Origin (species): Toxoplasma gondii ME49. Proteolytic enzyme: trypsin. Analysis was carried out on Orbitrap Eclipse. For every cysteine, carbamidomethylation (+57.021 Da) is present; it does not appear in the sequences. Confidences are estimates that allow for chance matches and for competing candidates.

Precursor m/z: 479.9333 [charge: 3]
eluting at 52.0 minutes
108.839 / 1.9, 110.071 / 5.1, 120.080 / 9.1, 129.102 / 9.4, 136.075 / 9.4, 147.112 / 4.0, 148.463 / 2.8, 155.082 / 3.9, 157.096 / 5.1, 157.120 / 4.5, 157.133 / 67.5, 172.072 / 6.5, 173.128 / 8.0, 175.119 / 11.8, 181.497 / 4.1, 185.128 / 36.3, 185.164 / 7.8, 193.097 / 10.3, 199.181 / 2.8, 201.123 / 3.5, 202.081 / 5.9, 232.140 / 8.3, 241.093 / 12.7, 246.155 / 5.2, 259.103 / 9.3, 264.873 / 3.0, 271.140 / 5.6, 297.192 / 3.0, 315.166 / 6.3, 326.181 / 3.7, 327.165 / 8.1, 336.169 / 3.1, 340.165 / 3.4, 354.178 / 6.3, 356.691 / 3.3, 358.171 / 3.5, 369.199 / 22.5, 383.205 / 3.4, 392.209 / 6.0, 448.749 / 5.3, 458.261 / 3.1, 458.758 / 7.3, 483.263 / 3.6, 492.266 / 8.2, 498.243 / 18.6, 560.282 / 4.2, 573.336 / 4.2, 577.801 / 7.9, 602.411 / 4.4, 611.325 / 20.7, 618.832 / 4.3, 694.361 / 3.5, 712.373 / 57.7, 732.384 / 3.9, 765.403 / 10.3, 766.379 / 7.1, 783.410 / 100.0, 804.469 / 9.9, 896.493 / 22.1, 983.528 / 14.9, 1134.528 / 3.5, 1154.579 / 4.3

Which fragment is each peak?
110.071	imm H
129.102	int(VG-CO)
157.096	int(VG)
157.133	a2
172.072	int(GN)
173.128	int(SL-CO)
175.119	y1
185.128	b2
201.123	int(SL)
202.081	int(NS)
232.140	y2
241.093	int(GNS-H2O)
259.103	int(GNS)
271.140	int(VGN)
315.166	int(NSL)
356.691	y6²⁺
358.171	int(VGNS)
369.199	y3
383.205	y7-H2O²⁺
392.209	y7²⁺
448.749	y8²⁺
483.263	y9-H2O²⁺
492.266	y9²⁺
498.243	y4
577.801	y11²⁺
611.325	y5
694.361	y6-H2O
712.373	y6
765.403	y7-H2O
766.379	y7-NH3
783.410	y7
896.493	y8
983.528	y9

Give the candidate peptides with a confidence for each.
  ALVGNSLATLEHGR 0.99

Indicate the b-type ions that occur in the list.
b2.

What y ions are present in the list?
y1, y2, y3, y4, y5, y6, y7, y8, y9 and y11.

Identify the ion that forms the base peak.
Ion y7 is the peak at m/z 783.410: the last 7 residues (ATLEHGR), charge 1+.

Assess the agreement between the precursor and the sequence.
Compared with the calculated m/z (479.9318), the error amounts to +3.1 ppm.